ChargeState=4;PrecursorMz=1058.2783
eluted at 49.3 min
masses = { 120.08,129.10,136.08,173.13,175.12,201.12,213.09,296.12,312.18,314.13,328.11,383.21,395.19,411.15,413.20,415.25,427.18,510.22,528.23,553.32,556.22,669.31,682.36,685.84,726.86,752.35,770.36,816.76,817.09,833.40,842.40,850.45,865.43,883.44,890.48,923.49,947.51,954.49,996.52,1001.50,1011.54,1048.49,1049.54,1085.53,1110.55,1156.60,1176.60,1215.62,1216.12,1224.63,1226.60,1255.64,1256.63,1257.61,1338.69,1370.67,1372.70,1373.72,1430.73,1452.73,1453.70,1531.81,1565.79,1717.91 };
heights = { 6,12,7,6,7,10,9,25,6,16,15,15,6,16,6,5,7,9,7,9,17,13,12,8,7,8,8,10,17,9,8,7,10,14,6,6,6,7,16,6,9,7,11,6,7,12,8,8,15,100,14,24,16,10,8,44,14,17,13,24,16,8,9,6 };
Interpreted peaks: {"1224.63": "y22^2+", "1370.67": "b13", "296.12": "internal-PDT-H2O", "1255.64": "b12", "1452.73": "y13", "817.09": "y22^3+ isotope", "556.22": "internal-PDDVE", "996.52": "y9", "314.13": "internal-PDT", "1216.12": "y22-NH3^2+", "383.21": "y3", "328.11": "internal-DPD", "669.31": "internal-PDDVEI", "1430.73": "y26^2+", "682.36": "y6", "816.76": "y22^3+", "201.12": "b2", "553.32": "y5", "833.40": "b16-H2O^2+", "213.09": "internal-DP", "1565.79": "y14", "1011.54": "y18^2+", "842.40": "b16^2+", "685.84": "b13^2+", "1338.69": "y12", "1215.62": "y22-H2O^2+", "427.18": "internal-VDPD", "175.12": "y1", "726.86": "y13^2+", "413.20": "internal-PDTV", "890.48": "y16^2+", "173.13": "a2", "312.18": "y2", "1085.53": "b10", "120.08": "imm(F)", "415.25": "b4"}
Assignment: ISITSQNHGFAVDPDTVPDDVEITLINLNDNTVEGIAHR
Match probability: 0.99
Mods: none | Error: -0.8 ppm | Bond coverage: 18 of 38 | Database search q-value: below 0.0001 | Neutral mass: 4229.084 Da | Residues the ladder does not order: I1-S2, I3-T4, S5-F10, A11-V12, P14-T16, P18-V21, E22-I23, T24-L25, L28-D30, N31-V33, G35-I36

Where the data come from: Species sampled: Akkermansia muciniphila ATCC BAA-835. Conditions of this sample: strain: MucT (ATCC BAA-835); material: cells; medium: basal medium; treatment: vehicle control; time: 12 h. Enzymatic digestion was performed using trypsin. Recorded with HCD fragmentation (instrument: Orbitrap Exploris 480).